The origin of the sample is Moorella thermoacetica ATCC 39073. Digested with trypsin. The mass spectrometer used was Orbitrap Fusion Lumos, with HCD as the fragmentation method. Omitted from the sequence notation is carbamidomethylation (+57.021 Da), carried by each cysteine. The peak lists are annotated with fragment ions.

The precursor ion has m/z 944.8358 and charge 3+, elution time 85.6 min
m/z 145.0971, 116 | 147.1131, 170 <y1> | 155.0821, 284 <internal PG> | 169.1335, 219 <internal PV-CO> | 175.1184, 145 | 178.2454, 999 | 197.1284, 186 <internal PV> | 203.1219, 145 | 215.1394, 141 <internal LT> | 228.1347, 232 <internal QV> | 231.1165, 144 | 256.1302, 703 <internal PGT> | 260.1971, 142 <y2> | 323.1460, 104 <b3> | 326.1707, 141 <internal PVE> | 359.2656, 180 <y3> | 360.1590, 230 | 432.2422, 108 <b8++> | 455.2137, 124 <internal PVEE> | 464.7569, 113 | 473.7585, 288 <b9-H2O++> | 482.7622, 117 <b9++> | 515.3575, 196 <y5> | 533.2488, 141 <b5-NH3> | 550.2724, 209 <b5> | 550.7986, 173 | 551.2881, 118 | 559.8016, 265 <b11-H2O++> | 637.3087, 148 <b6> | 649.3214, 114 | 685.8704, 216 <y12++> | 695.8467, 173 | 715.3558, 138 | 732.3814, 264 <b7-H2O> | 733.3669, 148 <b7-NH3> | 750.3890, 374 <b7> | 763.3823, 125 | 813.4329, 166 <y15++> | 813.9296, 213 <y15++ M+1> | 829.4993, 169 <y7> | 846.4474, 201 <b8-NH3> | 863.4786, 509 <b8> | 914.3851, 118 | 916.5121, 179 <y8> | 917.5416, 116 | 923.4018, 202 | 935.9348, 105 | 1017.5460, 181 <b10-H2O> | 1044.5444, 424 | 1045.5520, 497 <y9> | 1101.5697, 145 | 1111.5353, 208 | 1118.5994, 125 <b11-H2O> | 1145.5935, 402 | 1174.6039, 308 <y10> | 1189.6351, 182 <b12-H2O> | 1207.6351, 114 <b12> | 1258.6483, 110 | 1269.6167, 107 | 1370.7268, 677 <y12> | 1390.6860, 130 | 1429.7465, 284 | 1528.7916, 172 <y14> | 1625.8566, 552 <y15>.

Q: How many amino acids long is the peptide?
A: It has 27 residues.

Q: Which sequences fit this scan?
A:
#1 QGHQVSLLTATAPGTPVEESWQGVVIK: firm, 99%

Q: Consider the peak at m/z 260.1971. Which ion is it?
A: m/z 260.1971 is due to y2, that is, the last 2 residues (IK), charge 1+.